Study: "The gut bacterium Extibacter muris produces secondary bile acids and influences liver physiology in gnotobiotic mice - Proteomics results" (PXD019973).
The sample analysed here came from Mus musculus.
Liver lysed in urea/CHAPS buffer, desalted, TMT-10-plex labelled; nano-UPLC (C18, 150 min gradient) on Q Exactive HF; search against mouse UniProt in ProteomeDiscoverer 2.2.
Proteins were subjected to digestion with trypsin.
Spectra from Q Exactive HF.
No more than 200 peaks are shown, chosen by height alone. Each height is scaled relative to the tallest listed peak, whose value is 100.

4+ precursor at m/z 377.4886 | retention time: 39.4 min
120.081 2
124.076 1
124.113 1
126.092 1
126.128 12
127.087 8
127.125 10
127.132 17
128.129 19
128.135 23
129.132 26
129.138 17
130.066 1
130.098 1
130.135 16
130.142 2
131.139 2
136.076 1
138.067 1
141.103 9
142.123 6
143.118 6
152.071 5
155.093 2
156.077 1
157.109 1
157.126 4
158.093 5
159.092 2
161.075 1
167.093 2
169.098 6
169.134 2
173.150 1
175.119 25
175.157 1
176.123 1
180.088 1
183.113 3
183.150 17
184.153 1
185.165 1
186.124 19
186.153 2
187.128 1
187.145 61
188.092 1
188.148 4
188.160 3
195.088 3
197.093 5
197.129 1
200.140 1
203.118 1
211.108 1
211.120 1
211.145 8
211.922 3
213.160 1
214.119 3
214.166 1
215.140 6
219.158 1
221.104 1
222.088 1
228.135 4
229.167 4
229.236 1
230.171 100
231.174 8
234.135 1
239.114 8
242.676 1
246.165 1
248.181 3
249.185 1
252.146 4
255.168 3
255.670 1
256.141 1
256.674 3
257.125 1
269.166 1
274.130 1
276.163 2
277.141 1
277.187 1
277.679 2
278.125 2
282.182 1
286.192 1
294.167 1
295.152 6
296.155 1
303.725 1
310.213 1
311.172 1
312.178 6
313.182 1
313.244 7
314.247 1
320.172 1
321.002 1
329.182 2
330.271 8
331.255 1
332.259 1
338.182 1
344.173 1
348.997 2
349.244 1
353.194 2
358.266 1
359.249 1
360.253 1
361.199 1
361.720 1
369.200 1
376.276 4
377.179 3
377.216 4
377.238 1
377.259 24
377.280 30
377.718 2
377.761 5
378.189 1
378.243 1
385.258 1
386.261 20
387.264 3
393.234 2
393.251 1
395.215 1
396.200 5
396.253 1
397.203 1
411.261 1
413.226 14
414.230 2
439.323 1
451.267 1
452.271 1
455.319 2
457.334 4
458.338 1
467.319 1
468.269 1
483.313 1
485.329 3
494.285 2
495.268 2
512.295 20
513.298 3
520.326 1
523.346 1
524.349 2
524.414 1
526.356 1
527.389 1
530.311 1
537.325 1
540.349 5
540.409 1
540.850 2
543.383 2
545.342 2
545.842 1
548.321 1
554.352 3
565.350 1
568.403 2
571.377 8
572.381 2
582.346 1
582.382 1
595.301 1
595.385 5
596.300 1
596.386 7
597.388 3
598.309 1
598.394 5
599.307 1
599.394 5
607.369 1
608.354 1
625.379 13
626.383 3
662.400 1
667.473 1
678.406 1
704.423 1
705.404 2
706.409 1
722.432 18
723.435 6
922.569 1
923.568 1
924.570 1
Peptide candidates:
* TLNVK(+229.16)PLVTHR [high]
Mods: a TMT 6/10/11-plex tag on K5
Chemical formula: C65[13C]4H120N19[15N]O17
Share of listed intensity explained: 56%
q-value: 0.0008
What each peak is: reporter 126.13 | reporter 127.13 | reporter 127.13 | reporter 128.13 | reporter 128.14 | reporter 129.13 | reporter 129.14 | reporter 130.14 | reporter 130.14 | reporter 131.14 | y1-H2O 157.11 | y1-NH3 158.09 | y1 175.12 | y1 M+1 176.12 | a2 187.15 | a2 M+1 188.15 | b2-H2O 197.13 | b2 215.14 | whole tag 230.17 | whole tag M+1 231.17 | y2-H2O 294.17 | y2-NH3 295.15 | y2-NH3 M+1 296.16 | PLV internal 310.21 | b3-H2O 311.17 | y2 312.18 | y2 M+1 313.18 | VTH-H2O internal 320.17 | b3 329.18 | VTH internal 338.18 | y6++ 361.72 | y3-H2O 395.22 | y3-NH3 396.20 | y3-NH3 M+1 397.20 | PLVT internal 411.26 | y3 413.23 | y3 M+1 414.23 | LVTH internal 451.27 | y4-H2O 494.29 | y4-NH3 495.27 | y4 512.30 | y4 M+1 513.30 | y7++ 540.35 | y7++ M+1 540.85 | PLVTH internal 548.32 | K(+229.16)PL internal 568.40 | NVK(+229.16) internal 571.38 | NVK(+229.16) internal M+1 572.38 | y5-H2O 607.37 | y5-NH3 608.35 | y5 625.38 | y5 M+1 626.38 | VK(+229.16)PL internal 667.47 | y6-H2O 704.42 | y6-NH3 705.40 | y6-NH3 M+1 706.41 | y6 722.43 | y6 M+1 723.44